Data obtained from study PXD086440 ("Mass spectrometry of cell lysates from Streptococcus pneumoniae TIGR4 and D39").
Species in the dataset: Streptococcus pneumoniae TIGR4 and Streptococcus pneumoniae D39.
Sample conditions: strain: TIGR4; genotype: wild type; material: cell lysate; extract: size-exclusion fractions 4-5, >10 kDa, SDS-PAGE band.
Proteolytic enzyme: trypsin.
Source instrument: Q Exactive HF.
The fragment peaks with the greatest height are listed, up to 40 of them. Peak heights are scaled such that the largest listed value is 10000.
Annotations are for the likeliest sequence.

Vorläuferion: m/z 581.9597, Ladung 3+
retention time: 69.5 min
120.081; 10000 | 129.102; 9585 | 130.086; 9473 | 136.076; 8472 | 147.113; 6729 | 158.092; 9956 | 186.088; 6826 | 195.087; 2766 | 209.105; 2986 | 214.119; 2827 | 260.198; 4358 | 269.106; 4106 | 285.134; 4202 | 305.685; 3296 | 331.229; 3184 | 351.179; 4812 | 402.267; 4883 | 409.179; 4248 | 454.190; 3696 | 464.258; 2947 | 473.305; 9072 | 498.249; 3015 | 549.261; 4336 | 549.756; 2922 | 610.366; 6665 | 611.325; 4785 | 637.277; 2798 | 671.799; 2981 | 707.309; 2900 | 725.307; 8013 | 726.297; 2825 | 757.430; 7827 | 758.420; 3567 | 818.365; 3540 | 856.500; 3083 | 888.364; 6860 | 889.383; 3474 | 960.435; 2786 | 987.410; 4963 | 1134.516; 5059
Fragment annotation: 147.113: y1 +K | 260.198: y2 +L | 331.229: y3 +A | 402.267: y4 +A | 473.305: y5 +A | 610.366: y6 +H | 305.685: y6 2+ | 757.430: y7 +F | 856.500: y8 +V | 186.088: b2 +NA | 454.190: b4 +MH | 725.307: b7 +GVD | 888.364: b8 +Y | 1134.516: b10 +VF | 671.799: b12 2+ +HA | 707.309: b13 2+ +A | 129.102: y1-H2O | 130.086: y1-NH3 | 158.092: a2 | 195.087: HG internal | 214.119: AAA internal | 269.106: MH internal | 285.134: FH internal | 351.179: HAAA internal | 409.179: HGVD internal | 120.081: F immonium | 136.076: Y immonium
Peptide matches:
1. NAMHGVDYVFHAAALK, 99%
PTMs: none
Molecular formula: C79H118N22O21S
Precursor error: +0.6 ppm
Share of listed intensity explained: 78%
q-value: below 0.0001
Source protein: UDP-glucose 4-epimerase (cap4J, A0A0H2UNF8)
Protein positions: 77-92
Observed mass: 1742.857 Da
Order not fixed by the main ion series: N1-A2, M3-H4, G5-D7